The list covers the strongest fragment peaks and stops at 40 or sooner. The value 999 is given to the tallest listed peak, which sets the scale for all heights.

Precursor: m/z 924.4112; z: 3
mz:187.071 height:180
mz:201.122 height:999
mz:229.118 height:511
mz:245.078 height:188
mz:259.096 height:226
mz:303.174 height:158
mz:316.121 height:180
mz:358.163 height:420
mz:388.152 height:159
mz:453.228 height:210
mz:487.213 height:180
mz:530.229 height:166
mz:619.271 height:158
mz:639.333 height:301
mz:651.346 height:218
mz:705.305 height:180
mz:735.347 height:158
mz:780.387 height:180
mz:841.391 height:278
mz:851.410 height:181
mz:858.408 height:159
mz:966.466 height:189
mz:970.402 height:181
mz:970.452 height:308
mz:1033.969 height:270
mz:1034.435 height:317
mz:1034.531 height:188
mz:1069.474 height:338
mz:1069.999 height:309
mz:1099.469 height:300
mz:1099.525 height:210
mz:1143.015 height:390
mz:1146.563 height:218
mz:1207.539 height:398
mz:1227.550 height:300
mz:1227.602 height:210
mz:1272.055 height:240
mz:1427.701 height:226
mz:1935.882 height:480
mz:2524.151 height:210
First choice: DLEEFAMSYEESLKEESDSVFMR
Match confidence: confident, 99%
Calculated monoisotopic mass: 2770.1990 Da; Mass error: +4.6 ppm; Intensity explained: 56%; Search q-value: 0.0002; Protein match: Uncharacterized protein YbeL (ybeL, P0AAU1); Protein positions: 58-80; Protein's organism: Escherichia coli
Interpreted peaks:
mz:187.071 height:180 id:n/a
mz:201.122 height:999 id:a2
mz:229.118 height:511 id:b2
mz:245.078 height:188 id:n/a
mz:259.096 height:226 id:n/a
mz:303.174 height:158 id:n/a
mz:316.121 height:180 id:n/a
mz:358.163 height:420 id:b3
mz:388.152 height:159 id:n/a
mz:453.228 height:210 id:y3
mz:487.213 height:180 id:b4
mz:530.229 height:166 id:n/a
mz:619.271 height:158 id:n/a
mz:639.333 height:301 id:y5
mz:651.346 height:218 id:n/a
mz:705.305 height:180 id:b6
mz:735.347 height:158 id:n/a
mz:780.387 height:180 id:n/a
mz:841.391 height:278 id:y7
mz:851.410 height:181 id:n/a
mz:858.408 height:159 id:n/a
mz:966.466 height:189 id:n/a
mz:970.402 height:181 id:n/a
mz:970.452 height:308 id:n/a
mz:1033.969 height:270 id:y17++
mz:1034.435 height:317 id:n/a
mz:1034.531 height:188 id:n/a
mz:1069.474 height:338 id:y18++
mz:1069.999 height:309 id:n/a
mz:1099.469 height:300 id:y9
mz:1099.525 height:210 id:n/a
mz:1143.015 height:390 id:y19++
mz:1146.563 height:218 id:n/a
mz:1207.539 height:398 id:y20++
mz:1227.550 height:300 id:y10
mz:1227.602 height:210 id:n/a
mz:1272.055 height:240 id:y21++
mz:1427.701 height:226 id:y12
mz:1935.882 height:480 id:y16
mz:2524.151 height:210 id:n/a

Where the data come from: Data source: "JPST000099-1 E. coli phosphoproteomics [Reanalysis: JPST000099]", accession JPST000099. Organism: Escherichia coli. Sample details: extract: phosphopeptide enrichment. Protein cleavage by trypsin. Acquisition was done on TripleTOF 5600.